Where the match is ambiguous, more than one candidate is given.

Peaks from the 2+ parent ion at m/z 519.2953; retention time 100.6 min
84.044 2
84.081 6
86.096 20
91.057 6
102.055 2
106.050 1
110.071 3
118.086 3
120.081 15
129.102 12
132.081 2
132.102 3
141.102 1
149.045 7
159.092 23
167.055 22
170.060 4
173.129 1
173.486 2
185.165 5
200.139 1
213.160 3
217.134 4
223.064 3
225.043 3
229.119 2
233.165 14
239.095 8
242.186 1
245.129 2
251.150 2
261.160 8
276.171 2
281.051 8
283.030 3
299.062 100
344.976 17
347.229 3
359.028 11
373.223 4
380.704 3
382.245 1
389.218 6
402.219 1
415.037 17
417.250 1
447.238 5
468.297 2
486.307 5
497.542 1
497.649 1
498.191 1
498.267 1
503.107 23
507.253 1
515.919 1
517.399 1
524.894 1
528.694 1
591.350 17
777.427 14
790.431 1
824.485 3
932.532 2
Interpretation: FLWPFKLS (prob. 80%) / something else (prob. 20%)
Peak annotations: 106.050 y1 +S; 347.229 y3 +KL; 591.350 y5 +PF; 777.427 y6 +W; 389.218 y6^2; 261.160 b2 +FL; 447.238 b3 +W; 932.532 b7; 380.704 y6-17^2; 233.165 a2; 373.223 int. PFK; 486.307 int. PFKL; 84.081 imm K-17; 86.096 imm L/I; 120.081 imm F; 159.092 imm W

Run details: Source species: Homo sapiens. Sample details: run type: fraction series; strain: SK-N-MC expressing HLA-A*02:01; material: cells; health: Ewing sarcoma; treatment: interferon gamma; dose: 100 IU/mL; time: 24 h; extract: HLA class I peptides (bb7.2 immunoprecipitation); fraction: 6. No digest: the peptides were measured without adding a protease. These are HCD spectra acquired on Orbitrap Fusion.